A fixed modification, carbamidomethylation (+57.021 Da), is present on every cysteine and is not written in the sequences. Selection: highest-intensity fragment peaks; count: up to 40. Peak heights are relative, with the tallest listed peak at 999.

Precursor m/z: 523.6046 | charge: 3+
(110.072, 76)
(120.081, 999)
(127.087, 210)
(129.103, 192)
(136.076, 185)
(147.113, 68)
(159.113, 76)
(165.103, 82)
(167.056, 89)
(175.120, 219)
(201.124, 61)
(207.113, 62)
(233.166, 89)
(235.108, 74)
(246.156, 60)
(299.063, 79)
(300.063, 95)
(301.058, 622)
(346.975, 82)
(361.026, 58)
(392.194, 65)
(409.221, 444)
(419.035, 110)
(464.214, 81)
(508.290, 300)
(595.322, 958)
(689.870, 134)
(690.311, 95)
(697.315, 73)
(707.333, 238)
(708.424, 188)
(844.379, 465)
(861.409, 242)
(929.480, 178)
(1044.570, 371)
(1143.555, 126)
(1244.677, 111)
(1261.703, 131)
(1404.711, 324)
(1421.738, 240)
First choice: FCRPEK[+43.0058]LSVYAR
Confidence: fairly confident
Monoisotopic mass: 1567.7929 Da
Error: -0.6 ppm
From protein: NADPH-dependent 7-cyano-7-deazaguanine reductase (queF, A0A7H8UGN2)
Neutral mass: 1567.792 Da
What each peak is:
(110.072, 76) "none"
(120.081, 999) "immonium F"
(127.087, 210) "none"
(129.103, 192) "none"
(136.076, 185) "immonium Y"
(147.113, 68) "none"
(159.113, 76) "none"
(165.103, 82) "none"
(167.056, 89) "none"
(175.120, 219) "y1"
(201.124, 61) "int LS"
(207.113, 62) "int YA-CO"
(233.166, 89) "none"
(235.108, 74) "int YA"
(246.156, 60) "y2"
(299.063, 79) "none"
(300.063, 95) "none"
(301.058, 622) "none"
(346.975, 82) "none"
(361.026, 58) "none"
(392.194, 65) "y3-NH3"
(409.221, 444) "y3"
(419.035, 110) "none"
(464.214, 81) "b3"
(508.290, 300) "y4"
(595.322, 958) "y5"
(689.870, 134) "none"
(690.311, 95) "b5"
(697.315, 73) "none"
(707.333, 238) "none"
(708.424, 188) "none"
(844.379, 465) "b6-NH3"
(861.409, 242) "b6"
(929.480, 178) "none"
(1044.570, 371) "none"
(1143.555, 126) "none"
(1244.677, 111) "y10-NH3"
(1261.703, 131) "y10"
(1404.711, 324) "y11-NH3"
(1421.738, 240) "y11"

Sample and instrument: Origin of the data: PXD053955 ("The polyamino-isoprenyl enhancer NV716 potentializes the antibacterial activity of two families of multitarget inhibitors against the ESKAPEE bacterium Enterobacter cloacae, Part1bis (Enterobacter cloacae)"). The sample under study is from Enterobacter cloacae. Sample details: strain: ATCC 23355; material: cell lysate; extract: streptavidin enrichment of click-labelled proteins. The digest was prepared with trypsin. Which instrument? Q Exactive Plus. Fragment peaks have been charge-reduced to 1+ wherever their charge could be determined.